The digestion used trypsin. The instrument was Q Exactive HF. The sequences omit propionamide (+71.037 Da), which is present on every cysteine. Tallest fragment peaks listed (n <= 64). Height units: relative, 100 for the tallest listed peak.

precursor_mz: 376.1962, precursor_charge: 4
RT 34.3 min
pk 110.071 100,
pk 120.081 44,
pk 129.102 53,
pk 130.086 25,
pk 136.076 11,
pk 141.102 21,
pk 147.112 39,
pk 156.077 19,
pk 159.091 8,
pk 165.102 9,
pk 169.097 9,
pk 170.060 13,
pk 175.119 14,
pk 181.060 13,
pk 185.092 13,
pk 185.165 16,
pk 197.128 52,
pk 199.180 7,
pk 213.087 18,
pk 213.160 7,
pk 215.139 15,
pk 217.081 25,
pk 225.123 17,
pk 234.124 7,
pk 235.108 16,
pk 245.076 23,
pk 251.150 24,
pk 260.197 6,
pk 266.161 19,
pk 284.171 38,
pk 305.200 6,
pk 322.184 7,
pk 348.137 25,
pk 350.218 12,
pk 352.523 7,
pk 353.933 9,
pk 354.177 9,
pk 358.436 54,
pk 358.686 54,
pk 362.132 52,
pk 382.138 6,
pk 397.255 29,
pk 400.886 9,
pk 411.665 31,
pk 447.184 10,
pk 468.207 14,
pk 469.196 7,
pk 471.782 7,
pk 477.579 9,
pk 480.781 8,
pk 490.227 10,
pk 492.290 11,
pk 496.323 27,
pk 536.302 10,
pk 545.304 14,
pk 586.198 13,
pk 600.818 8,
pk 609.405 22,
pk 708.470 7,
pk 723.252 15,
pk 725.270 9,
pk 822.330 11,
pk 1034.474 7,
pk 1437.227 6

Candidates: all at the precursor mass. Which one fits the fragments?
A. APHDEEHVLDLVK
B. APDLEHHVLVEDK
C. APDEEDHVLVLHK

It is C, APDEEDHVLVLHK. Counting the matched b and y ions gives 3 for A, 3 for B and 11 for C.

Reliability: almost certain, 99%
Matched peaks:
147.112  y(1)
284.171  y(2)
397.255  y(3)
496.323  y(4)
609.405  y(5)
708.470  y(6)
480.781  y(8)²⁺
545.304  y(9)²⁺
477.579  y(12)³⁺
358.436  y(12)⁴⁺
169.097  b(2)
447.184  b(8)²⁺
129.102  y(1)-H2O
130.086  y(1)-NH3
266.161  y(2)-H2O
471.782  y(8)-H2O²⁺
536.302  y(9)-H2O²⁺
600.818  y(10)-H2O²⁺
141.102  a(2)
350.218  int. HVL
586.198  int. PDEED
723.252  int. PDEEDH
110.071  imm(H)
358.686  y(12)⁴⁺ iso1